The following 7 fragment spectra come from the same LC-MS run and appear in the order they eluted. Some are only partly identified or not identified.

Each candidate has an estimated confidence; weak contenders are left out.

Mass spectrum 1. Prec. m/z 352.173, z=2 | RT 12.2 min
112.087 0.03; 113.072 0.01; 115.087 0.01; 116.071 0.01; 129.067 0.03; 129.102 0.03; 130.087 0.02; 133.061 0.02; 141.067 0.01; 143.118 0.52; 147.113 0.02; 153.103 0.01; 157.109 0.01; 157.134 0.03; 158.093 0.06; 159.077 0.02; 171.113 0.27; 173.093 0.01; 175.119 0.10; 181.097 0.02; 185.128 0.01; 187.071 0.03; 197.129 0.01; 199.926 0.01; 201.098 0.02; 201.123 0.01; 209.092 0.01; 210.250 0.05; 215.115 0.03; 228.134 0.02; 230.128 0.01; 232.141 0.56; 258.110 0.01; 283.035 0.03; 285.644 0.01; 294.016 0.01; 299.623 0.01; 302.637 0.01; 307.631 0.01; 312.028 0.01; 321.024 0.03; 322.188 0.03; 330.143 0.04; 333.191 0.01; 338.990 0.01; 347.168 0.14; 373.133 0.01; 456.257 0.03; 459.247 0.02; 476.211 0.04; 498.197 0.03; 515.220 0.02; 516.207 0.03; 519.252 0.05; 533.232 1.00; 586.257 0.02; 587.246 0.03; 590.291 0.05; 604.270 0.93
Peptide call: LGGDDAR [0.40]; alternatively anything else [0.60]
Peak assignments: R-NH3 immonium = 112.087; a2 = 143.118; b2-H2O = 153.103; y1-H2O = 157.109; y1-NH3 = 158.093; internal-DA-CO = 159.077; b2 = 171.113; y1 = 175.119; internal-DA = 187.071; b3 = 228.134; y4 = 476.211; y5-H2O = 515.220; y5-NH3 = 516.207; y5 = 533.232

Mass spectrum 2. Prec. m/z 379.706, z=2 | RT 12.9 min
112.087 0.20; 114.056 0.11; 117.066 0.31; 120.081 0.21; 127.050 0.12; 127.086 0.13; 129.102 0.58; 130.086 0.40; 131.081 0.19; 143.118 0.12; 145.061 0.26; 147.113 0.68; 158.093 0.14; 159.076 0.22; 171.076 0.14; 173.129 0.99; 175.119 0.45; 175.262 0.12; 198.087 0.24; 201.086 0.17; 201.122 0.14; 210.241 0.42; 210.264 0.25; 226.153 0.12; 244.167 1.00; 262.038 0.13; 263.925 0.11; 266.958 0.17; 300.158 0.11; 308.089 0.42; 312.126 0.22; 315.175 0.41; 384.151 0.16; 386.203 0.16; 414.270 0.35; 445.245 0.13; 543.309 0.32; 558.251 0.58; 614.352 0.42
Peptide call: GSAEVAPK [0.98]
Peak assignments: a2 = 117.066; b2-H2O = 127.050; y1-H2O = 129.102; y1-NH3 = 130.086; b2 = 145.061; y1 = 147.113; b3-H2O = 198.087; y2-H2O = 226.153; y2 = 244.167; internal-AEV = 300.158; y4 = 414.270; y5 = 543.309; y6 = 614.352

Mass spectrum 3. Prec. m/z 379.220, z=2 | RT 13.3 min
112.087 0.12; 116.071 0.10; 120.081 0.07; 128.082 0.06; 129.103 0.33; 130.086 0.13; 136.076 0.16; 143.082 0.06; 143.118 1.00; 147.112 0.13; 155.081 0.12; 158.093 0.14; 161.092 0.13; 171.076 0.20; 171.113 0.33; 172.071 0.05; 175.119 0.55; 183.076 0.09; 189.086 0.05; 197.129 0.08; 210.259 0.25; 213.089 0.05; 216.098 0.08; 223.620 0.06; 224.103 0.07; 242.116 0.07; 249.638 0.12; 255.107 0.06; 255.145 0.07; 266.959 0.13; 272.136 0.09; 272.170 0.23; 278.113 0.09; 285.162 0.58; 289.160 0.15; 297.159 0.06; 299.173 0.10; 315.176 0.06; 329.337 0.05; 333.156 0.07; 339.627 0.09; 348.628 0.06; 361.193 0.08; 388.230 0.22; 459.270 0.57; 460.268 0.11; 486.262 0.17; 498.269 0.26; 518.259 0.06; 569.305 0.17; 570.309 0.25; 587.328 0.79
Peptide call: AVQAVNR [0.98]
Peak assignments: R-NH3 immonium = 112.087; a2 = 143.118; y1-NH3 = 158.093; b2 = 171.113; y1 = 175.119; y2-NH3 = 272.136; y2 = 289.160; b3 = 299.173; y3 = 388.230; y4 = 459.270; y5 = 587.328

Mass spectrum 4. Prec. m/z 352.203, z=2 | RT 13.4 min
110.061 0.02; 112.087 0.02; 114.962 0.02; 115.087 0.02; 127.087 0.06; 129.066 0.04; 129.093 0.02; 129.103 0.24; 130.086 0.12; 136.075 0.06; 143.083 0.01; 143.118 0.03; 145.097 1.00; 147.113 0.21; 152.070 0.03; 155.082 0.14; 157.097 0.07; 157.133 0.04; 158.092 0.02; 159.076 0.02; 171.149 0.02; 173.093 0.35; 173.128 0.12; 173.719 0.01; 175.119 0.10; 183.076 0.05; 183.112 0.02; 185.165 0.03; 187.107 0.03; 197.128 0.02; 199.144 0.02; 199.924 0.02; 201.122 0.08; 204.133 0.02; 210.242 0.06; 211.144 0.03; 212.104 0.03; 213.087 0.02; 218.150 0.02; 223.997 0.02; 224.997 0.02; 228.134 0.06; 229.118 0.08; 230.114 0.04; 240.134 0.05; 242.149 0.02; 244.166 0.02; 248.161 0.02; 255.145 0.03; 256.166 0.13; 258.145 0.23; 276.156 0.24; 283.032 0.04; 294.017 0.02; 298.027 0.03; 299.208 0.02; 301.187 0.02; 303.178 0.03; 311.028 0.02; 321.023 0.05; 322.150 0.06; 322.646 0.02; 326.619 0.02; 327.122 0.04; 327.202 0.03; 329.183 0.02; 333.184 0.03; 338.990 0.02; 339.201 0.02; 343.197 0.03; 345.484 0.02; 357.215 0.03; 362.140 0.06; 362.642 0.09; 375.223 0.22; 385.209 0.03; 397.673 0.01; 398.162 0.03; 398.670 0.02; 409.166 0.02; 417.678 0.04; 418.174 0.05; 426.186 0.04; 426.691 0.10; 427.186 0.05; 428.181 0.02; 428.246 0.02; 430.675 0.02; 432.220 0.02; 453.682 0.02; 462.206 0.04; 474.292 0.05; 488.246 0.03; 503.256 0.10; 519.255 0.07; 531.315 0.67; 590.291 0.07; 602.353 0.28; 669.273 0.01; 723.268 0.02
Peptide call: TAGVVEK [0.99]
Peak assignments: internal-AG = 129.066; y1-H2O = 129.103; y1-NH3 = 130.086; a2 = 145.097; y1 = 147.113; b2-H2O = 155.082; internal-GV = 157.097; internal-VV-CO = 171.149; b2 = 173.093; internal-VV = 199.144; internal-VE-CO = 201.122; b3-H2O = 212.104; internal-AGV = 228.134; internal-VE = 229.118; b3 = 230.114; internal-GVV = 256.166; y2-H2O = 258.145; y2 = 276.156; a4 = 301.187; internal-AGVV = 327.202; b4 = 329.183; precursor-H2O(2+) = 343.197; y3-H2O = 357.215; y3 = 375.223; internal-GVVE = 385.209; y4 = 474.292; y5 = 531.315; y6 = 602.353

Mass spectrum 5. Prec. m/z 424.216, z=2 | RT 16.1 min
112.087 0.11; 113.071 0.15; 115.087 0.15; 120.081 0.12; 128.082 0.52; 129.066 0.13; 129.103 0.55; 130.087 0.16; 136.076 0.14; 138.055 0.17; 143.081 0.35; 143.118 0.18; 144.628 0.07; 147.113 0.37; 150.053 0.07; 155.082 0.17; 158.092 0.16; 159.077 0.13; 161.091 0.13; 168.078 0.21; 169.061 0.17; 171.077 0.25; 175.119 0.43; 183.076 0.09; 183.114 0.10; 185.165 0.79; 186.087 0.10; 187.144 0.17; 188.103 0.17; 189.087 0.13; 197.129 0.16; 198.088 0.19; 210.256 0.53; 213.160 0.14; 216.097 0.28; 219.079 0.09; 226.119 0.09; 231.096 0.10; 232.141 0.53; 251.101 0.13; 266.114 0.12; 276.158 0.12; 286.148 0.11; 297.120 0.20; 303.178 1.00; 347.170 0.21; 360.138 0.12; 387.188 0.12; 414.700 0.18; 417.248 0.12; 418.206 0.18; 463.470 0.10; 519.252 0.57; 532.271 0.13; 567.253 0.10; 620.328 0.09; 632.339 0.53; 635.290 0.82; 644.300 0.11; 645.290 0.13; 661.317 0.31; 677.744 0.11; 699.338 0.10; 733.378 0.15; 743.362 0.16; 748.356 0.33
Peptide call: NTLTDQR [0.99]
Peak assignments: R-NH3 immonium = 112.087; y1-NH3 = 158.092; y1 = 175.119; a2 = 188.103; b2-H2O = 198.088; b2 = 216.097; y2-NH3 = 286.148; y2 = 303.178; y3 = 418.206; y4 = 519.252; y5 = 632.339; y6 = 733.378

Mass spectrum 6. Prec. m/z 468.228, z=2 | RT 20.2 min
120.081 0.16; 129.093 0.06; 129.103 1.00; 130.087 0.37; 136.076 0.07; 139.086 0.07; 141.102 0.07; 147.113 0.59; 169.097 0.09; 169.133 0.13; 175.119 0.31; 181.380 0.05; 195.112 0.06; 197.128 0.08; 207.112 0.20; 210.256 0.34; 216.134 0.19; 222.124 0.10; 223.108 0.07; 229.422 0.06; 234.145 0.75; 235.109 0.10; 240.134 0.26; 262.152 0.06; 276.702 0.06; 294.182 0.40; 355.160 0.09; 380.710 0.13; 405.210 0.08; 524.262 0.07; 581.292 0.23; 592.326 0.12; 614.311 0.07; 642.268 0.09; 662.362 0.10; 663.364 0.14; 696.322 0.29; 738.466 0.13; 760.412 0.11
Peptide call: (-17.03)-QKDGTEFK [0.99]
Peak assignments: F immonium = 120.081; y1-H2O = 129.103; y1-NH3 = 130.087; y1 = 147.113; b2-H2O = 222.124; b2-NH3 = 223.108; b2 = 240.134; y2 = 294.182; b3 = 355.160; y3-H2O = 405.210; y4 = 524.262; y5 = 581.292; b6 = 642.268; y6 = 696.322

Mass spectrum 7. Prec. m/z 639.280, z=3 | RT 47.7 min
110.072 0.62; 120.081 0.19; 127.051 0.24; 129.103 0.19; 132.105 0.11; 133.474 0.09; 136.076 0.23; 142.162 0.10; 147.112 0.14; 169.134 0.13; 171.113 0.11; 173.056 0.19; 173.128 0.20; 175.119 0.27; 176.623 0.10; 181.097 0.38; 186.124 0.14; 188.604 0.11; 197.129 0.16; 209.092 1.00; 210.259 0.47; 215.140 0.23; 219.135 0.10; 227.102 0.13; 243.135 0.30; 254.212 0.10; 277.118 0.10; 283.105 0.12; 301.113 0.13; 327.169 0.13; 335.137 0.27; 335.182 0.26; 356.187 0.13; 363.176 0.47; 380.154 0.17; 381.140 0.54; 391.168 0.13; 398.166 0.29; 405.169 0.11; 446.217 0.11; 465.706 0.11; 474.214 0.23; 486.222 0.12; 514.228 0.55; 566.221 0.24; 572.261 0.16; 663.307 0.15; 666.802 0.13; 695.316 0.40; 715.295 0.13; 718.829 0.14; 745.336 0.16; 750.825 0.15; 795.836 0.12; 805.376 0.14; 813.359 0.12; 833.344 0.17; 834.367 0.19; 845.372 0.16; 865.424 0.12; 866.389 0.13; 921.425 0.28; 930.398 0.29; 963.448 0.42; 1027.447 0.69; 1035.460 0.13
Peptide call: EPGDQGPAHPPGADM(+15.99)SHSL [0.90]
Peak assignments: H immonium = 110.072; b2-H2O = 209.092; y2 = 219.135; b2 = 227.102; internal-GDQ = 301.113; y3 = 356.187; internal-GPAH = 363.176; b4-H2O = 381.140; internal-PGDQ = 398.166; y9(2+) = 465.706; y10(2+) = 514.228; b6-H2O = 566.221; y13(2+) = 666.802; y14(2+) = 695.316; y15-NH3(2+) = 750.825; y8 = 833.344; y17(2+) = 845.372; y9 = 930.398; y10-CH4SO = 963.448; y10 = 1027.447

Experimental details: Source species: Homo sapiens. The peptides come from proteins digested with trypsin. Data were collected with HCD fragmentation on LTQ Orbitrap.